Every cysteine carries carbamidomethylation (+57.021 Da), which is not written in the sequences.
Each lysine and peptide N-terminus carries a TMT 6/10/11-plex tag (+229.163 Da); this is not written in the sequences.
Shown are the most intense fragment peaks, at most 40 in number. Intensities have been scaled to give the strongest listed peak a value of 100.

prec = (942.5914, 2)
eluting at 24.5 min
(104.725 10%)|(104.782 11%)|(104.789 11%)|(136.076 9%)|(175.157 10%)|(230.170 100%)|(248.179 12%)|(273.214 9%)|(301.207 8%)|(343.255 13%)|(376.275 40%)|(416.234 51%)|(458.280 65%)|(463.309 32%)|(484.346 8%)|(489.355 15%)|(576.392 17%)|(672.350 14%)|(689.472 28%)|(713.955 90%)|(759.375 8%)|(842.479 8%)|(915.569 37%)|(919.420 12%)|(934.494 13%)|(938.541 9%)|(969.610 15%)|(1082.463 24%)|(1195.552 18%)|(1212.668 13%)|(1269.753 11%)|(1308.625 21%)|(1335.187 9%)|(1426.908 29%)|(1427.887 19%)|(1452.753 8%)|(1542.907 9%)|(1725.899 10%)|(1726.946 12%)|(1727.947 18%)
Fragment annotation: {"whole tag": 230.17, "b1": 343.26, "y1": 376.28, "b2": 458.28, "y2": 489.36, "y4": 689.47, "y9²⁺": 713.96, "y6": 915.57, "b5": 969.61, "y9": 1426.91}
Peptide call: IDPGKPESILK
Estimated probability: 0.98
Matched intensity: 50%
Bond coverage: 6 of 10
Residues whose order the peaks leave open: P3-K5, P6-E7, S8-I9

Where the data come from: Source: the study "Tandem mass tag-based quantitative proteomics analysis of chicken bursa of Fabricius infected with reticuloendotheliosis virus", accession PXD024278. Taxonomy: Gallus gallus. Recorded for this sample: strain: specific-pathogen-free chicken; material: bursa of Fabricius; fraction: 5. The enzyme used for digestion was trypsin. Spectra were recorded on Q Exactive Plus using HCD fragmentation.